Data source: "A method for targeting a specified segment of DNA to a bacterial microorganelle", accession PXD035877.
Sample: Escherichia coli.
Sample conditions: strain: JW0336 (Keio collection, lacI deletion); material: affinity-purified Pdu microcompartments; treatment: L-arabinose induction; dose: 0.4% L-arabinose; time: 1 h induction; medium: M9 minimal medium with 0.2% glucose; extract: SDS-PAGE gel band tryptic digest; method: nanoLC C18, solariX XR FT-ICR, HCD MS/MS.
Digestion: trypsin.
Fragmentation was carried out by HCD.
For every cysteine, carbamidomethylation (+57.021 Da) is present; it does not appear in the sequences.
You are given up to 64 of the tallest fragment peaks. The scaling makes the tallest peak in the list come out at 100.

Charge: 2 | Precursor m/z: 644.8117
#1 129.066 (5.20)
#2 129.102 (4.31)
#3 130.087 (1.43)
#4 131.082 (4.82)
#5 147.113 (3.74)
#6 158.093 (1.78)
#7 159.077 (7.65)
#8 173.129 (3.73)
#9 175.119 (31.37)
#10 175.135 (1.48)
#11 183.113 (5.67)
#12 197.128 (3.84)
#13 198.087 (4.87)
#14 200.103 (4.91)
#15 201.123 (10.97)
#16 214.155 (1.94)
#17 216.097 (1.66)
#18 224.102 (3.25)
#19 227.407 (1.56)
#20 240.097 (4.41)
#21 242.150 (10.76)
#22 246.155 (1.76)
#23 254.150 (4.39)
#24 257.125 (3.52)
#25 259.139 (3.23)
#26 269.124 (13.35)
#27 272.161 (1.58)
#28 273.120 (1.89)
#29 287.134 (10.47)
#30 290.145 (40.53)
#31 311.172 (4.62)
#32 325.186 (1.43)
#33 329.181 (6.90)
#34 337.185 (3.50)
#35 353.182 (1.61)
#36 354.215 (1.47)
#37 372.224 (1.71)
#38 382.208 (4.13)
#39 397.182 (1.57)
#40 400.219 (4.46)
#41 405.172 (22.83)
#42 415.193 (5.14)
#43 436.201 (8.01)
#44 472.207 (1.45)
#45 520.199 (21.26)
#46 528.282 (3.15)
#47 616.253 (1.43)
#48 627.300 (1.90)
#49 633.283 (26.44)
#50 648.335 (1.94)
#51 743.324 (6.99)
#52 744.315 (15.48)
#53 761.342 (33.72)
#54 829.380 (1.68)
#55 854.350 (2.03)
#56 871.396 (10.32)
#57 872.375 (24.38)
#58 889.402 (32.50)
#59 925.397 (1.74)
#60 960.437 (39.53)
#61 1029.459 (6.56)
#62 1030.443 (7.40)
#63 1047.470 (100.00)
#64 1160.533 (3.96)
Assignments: 175.12 = y1+ +R, 290.15 = y2+ +D, 405.17 = y3+ +D, 520.20 = y4+ +D, 633.28 = y5+ +L, 761.34 = y6+ +Q, 889.40 = y7+ +Q, 960.44 = y8+ +A, 1047.47 = y9+ +S, 129.07 = b2+ +GA, 242.15 = b3+ +I, 329.18 = b4+ +S, 400.22 = b5+ +A, 528.28 = b6+ +Q, 158.09 = y1-NH3+, 273.12 = y2-NH3+, 616.25 = y5-NH3+, 744.32 = y6-NH3+, 871.40 = y7-H2O+, 872.38 = y7-NH3+, 436.20 = y7-H2O++, 472.21 = y8-NH3++, 1029.46 = y9-H2O+, 1030.44 = y9-NH3+, 311.17 = b4-H2O+, 382.21 = b5-H2O+, 214.16 = a3+, 372.22 = a5+, 131.08 = internal SA-CO, 159.08 = internal SA, 173.13 = internal IS-CO, 183.11 = internal IS-H2O, 200.10 = internal AQ, 201.12 = internal IS, 254.15 = internal AIS-H2O, 257.13 = internal QQ, 269.12 = internal SAQ-H2O, 272.16 = internal AIS, 287.13 = internal SAQ, 415.19 = internal SAQQ
Possible peptides:
1. GAISAQQLDDDR	almost certain, 99%
Formula: C51H85N17O22
Bond coverage: 10 of 11
Protein match: Uncharacterized protein YhiI (yhiI, P37626)
Location: 146-157
Organism: Escherichia coli
Residues whose order the peaks leave open: G1-A2